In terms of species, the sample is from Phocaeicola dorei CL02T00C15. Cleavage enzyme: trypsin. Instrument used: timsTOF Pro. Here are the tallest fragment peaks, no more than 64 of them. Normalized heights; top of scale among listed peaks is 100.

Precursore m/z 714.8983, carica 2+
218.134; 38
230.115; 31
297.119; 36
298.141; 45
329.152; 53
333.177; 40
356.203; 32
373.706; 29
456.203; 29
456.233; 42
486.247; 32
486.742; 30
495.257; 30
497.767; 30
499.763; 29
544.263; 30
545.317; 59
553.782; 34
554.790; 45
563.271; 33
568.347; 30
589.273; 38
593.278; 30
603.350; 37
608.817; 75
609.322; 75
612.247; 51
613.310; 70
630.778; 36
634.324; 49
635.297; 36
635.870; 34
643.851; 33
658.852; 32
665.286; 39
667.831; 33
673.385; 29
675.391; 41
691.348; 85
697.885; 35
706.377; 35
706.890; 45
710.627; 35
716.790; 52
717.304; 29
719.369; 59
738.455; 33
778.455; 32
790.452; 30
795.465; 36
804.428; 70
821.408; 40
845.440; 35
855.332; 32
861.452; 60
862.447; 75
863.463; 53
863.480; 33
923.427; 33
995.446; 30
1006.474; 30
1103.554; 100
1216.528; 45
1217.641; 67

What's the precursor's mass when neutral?
The value is 1427.782 Da, the product of (m/z − 1.00728) and 2.

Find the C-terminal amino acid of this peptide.
Lysine [K].

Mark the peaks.
333.177 (y3 +ADK) | 634.324 (y6 +MAV) | 691.348 (y7 +G) | 804.428 (y8 +L) | 861.452 (y9 +G) | 495.257 (y10(2+) +Q) | 1103.554 (y11 +N) | 608.817 (y12(2+) +I) | 568.347 (b5) | 738.455 (b7 +GL) | 795.465 (b8 +G) | 486.742 (y10-17(2+)) | 778.455 (b8-17) | 706.377 (precursor-17(2+)) | 609.322 (y12(2+) iso1)

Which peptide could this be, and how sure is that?
IVINQGLGMAVADK - near certain, 99%

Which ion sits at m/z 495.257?
m/z 495.257: y10(2+), the last 10 residues (QGLGMAVADK), charge 2+.

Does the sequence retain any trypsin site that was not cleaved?
Zero missed sites.

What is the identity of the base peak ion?
You are looking at y11 at m/z 1103.554, which corresponds to the last 11 residues (NQGLGMAVADK), charge 1+.

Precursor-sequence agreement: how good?
The expected m/z is 714.8976, making the error +1.0 ppm.